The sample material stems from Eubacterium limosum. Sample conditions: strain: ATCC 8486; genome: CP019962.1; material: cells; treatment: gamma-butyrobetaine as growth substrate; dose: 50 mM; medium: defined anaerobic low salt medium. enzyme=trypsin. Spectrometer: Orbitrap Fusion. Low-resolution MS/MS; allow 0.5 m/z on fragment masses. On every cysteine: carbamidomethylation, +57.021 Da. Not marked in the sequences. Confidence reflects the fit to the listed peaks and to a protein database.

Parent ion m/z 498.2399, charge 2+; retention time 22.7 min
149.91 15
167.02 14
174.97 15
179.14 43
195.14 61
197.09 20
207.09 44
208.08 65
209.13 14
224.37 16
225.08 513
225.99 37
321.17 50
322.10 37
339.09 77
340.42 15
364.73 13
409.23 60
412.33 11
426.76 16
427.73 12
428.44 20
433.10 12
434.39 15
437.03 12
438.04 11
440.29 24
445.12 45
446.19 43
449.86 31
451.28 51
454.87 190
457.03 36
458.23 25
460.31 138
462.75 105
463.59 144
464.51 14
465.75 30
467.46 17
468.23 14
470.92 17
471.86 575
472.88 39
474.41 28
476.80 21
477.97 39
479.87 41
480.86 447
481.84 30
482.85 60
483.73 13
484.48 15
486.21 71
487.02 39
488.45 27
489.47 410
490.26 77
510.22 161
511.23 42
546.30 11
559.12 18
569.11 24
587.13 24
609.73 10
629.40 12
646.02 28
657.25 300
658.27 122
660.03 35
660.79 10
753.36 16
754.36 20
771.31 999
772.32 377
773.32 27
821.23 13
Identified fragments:
y3+ +SFR: 409.23
y4+ +T: 510.22
y5+ +F: 657.25
y6+ +N: 771.31
y7++ +H: 454.87
b2+ +SH: 225.08
b3+ +N: 339.09
b4+ +F: 486.21
b5+ +T: 587.13
y6-NH3+: 754.36
b2-H2O+: 207.09
b3-H2O+: 321.17
a2+: 197.09
prec-H2O++: 489.47
y4+ M+1: 511.23
y5+ M+1: 658.27
y6+ M+1: 772.32
Interpretation: SHNFTSFR
Reliability: high
Not ruled out: none in contention
Chemical formula: C44H62N14O13 | Mass error: +3.2 ppm | Backbone bonds with an ion: 5 of 7 | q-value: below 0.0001 | Stretches of unproven order: S6-R8